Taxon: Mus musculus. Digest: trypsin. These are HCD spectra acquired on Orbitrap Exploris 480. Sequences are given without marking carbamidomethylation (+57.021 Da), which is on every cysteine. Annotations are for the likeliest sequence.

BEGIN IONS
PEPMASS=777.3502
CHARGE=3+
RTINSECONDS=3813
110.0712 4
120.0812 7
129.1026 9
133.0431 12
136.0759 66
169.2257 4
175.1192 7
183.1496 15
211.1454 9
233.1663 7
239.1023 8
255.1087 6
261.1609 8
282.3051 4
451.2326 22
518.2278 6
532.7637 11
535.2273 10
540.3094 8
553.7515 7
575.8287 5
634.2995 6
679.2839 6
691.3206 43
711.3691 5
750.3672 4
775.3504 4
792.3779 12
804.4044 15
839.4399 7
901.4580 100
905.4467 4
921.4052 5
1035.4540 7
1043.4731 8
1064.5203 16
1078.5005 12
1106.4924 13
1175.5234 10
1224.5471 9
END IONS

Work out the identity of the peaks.
175.1192 -> y1 +R, 535.2273 -> y4 +CAE, 634.2995 -> y5 +V, 691.3206 -> y6 +G, 804.4044 -> y7 +L, 901.4580 -> y8 +P, 451.2326 -> y8++, 1064.5203 -> y9 +Y, 532.7637 -> y9++, 1224.5471 -> y10 +C, 261.1609 -> b2 +IF, 679.2839 -> b6, 792.3779 -> b7 +I, 921.4052 -> b8 +E, 1035.4540 -> b9 +N, 1106.4924 -> b10 +A, 775.3504 -> b7-NH3, 233.1663 -> a2, 1078.5005 -> a10, 183.1496 -> internal PL-CO, 211.1454 -> internal PL, 120.0812 -> imm(F), 133.0431 -> imm(C(cam)), 136.0759 -> imm(Y)

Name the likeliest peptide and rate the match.
IFSGCNIENACYPLGVCAER 0.99

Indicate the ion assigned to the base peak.
The ion observed at m/z 901.4580 is y8. It represents the last 8 residues (PLGVCAER), charge 1+.

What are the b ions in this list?
b2, b6, b7, b8, b9 and b10.